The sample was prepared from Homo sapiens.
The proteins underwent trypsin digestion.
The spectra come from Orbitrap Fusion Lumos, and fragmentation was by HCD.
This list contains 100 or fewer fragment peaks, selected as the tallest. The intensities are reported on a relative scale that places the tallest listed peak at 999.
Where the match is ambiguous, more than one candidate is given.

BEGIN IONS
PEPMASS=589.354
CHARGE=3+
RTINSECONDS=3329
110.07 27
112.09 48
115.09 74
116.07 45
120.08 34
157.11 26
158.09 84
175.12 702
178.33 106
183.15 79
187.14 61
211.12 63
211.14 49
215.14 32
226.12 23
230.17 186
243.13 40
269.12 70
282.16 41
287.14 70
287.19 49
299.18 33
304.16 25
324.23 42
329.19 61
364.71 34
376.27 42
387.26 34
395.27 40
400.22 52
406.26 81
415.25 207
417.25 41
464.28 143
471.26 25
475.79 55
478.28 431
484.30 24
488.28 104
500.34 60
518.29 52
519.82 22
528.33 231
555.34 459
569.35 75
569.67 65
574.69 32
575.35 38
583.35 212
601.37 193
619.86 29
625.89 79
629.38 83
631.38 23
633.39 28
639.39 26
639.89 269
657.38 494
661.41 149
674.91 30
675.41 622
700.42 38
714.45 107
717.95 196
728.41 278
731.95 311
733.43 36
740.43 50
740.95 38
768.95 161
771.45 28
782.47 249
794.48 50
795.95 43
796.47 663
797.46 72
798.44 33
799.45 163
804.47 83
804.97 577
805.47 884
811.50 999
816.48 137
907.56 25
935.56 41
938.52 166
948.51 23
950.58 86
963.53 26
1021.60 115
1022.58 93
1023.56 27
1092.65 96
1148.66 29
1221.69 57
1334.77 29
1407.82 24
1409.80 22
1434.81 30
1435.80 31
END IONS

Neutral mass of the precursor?
M = (m/z − 1.00728) × 3 = 1765.040 Da.

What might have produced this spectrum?
* [+229.1629]-GQLEAARPLLALER - 99%

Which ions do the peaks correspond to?
112.09: immonium R-NH3; 157.11: y1-H2O; 158.09: y1-NH3; 175.12: y1; 183.15: internal-PL-CO; 211.14: internal-PL; 215.14: internal-LE-CO; 230.17: whole tag; 243.13: internal-LE; 287.14: y2-NH3; 287.19: b1; 299.18: internal-AAR; 304.16: y2; 324.23: internal-PLL; 387.26: a2; 395.27: internal-PLLA; 406.26: y7^2; 415.25: b2; 417.25: y3; 471.26: y4-NH3; 475.79: y8-NH3^2; 478.28: b7^2; 484.30: y8^2; 488.28: y4; 500.34: a3; 518.29: b8-NH3^2; 519.82: y9^2; 528.33: b3; 555.34: y10^2; 583.35: b9^2; 601.37: y5; 619.86: y11^2; 629.38: a4; 631.38: b10-NH3^2; 639.89: b10^2; 657.38: b4; 675.41: b11^2; 700.42: a5; 714.45: y6; 728.41: b5; 731.95: b12^2; 740.43: y13^2; 794.48: y7-NH3; 796.47: b13^2; 799.45: b6; 811.50: y7; 938.52: b7-NH3; 950.58: y8-NH3; 1092.65: y10-NH3; 1148.66: b9-NH3; 1221.69: y11-NH3; 1334.77: y12-NH3

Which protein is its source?
Tumor necrosis factor alpha-induced protein 2 (TNFAIP2, Q03169), residues 89 to 102.

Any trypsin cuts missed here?
Count: 0.

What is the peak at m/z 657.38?
The ion b4 accounts for m/z 657.38: the first 4 residues (GQLE), charge 1+.

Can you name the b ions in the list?
b1, b2, b3, b4, b5, b6, b7, b9, b10, b11, b12 and b13.